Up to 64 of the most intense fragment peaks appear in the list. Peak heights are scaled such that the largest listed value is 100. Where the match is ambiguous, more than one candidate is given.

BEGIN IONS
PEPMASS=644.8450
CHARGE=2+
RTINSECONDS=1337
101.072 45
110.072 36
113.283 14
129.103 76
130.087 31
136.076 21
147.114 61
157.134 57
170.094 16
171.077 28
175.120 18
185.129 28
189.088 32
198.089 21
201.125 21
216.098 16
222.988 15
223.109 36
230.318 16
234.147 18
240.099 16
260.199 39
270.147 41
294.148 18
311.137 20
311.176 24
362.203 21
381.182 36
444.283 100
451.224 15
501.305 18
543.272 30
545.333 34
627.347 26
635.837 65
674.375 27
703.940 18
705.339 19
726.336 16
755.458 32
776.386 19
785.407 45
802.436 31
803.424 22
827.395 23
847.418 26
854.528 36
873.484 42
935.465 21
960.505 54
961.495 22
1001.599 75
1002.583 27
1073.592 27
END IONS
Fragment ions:
| m/z | ion |
|---|---|
| 147.114 | y1 |
| 260.199 | y2 |
| 444.283 | y4 |
| 545.333 | y5 |
| 674.375 | y6 |
| 802.436 | y7 |
| 960.505 | y9 |
| 1073.592 | y10 |
| 216.098 | b2 |
| 129.103 | y1-H2O |
| 130.087 | y1-NH3 |
| 785.407 | y7-NH3 |
| 198.089 | b2-H2O |
| 311.176 | b3-H2O |
| 827.395 | b8-H2O |
| 101.072 | a1 |
| 635.837 | precursor-H2O++ |
| 201.125 | SL internal |
First choice: QSLSAQETPSLK [0.99]
Calculated mass: 1287.6670 Da
Mass error: +6.5 ppm
Share of listed intensity explained: 44%
Cleavages seen: 8 of 11
Taxon: Saccharomyces cerevisiae
Neutral mass: 1287.675 Da
Residues whose order the peaks leave open: Q1-S2, S4-A5, P9-S10

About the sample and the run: Species: Saccharomyces cerevisiae. The sample: material: mitochondria; genotype: fmp40 deletion; method: Orbitrap Exploris 480, DDA positive mode. Proteins were cut into peptides with trypsin. Spectra were acquired by HCD fragmentation.